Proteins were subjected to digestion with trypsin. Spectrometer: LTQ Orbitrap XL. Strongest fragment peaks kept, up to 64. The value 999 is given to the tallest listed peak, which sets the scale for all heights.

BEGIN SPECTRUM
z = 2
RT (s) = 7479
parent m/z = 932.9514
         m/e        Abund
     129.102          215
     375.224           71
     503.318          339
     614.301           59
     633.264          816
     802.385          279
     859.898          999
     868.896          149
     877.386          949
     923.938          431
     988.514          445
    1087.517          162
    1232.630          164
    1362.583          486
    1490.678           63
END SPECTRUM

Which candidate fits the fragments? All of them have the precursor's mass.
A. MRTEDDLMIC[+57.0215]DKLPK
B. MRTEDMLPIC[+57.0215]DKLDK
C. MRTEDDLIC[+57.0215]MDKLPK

Chosen: B (MRTEDMLPIC[+57.0215]DKLDK). Matched b and y ions stand at 3 for A, 11 for B and 3 for C.

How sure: near certain
Peak annotations:
ion	m/z
b(14)^2	859.898
b(7)	877.386
b(5)	633.264
b(11)	1362.583
y(8)	988.514
p-H2O^2	923.938
y(4)	503.318
b(13)^2	802.385
y(1)-H2O	129.102
y(10)	1232.630
b(9)	1087.517
y(3)	375.224
b(12)	1490.678